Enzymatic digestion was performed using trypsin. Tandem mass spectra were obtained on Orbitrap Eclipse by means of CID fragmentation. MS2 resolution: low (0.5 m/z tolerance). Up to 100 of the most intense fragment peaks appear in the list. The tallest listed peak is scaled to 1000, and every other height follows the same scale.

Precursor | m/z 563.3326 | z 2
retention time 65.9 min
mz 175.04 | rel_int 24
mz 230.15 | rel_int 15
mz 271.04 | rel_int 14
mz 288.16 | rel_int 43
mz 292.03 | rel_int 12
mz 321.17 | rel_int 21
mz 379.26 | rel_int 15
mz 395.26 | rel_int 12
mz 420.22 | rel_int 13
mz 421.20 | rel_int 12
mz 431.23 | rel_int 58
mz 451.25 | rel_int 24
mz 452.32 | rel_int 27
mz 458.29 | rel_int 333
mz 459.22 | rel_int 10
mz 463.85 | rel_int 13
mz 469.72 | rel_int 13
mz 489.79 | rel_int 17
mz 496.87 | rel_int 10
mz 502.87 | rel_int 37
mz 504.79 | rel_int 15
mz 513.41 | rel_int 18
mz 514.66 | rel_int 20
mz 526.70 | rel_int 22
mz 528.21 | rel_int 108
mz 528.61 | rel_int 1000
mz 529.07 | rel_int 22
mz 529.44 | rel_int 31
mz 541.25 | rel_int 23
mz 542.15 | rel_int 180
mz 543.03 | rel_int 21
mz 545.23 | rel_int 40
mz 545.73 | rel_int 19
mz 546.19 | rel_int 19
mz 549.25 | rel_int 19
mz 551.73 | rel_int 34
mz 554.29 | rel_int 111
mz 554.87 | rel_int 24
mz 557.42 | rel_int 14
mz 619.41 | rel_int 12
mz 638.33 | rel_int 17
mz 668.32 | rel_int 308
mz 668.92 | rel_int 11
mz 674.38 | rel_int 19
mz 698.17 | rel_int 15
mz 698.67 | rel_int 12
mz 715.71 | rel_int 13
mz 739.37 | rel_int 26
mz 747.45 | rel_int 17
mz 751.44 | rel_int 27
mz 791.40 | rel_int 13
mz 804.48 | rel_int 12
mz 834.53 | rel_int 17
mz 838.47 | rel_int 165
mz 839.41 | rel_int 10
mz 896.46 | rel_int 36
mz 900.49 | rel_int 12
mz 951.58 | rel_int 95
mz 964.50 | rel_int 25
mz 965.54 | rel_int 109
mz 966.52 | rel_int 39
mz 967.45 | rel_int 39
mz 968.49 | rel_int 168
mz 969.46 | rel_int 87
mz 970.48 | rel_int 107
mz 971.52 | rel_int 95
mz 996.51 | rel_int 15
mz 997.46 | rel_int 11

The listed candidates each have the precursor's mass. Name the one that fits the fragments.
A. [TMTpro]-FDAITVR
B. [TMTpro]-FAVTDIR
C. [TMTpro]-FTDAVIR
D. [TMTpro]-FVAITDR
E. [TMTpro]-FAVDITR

[TMTpro]-FTDAVIR, listed as C. The counts of b and y ions that match are 6 for A, 6 for B, 10 for C, 6 for D and 4 for E.

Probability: 0.95
Peak identities: y4 at 458.29; b3 at 668.32; b5 at 838.47; precursor-18^2 at 554.29; b6 at 951.58; y2 at 288.16; b1 at 452.32; b4 at 739.37; y1 at 175.04; b5 iso1 at 839.41; y4 iso1 at 459.22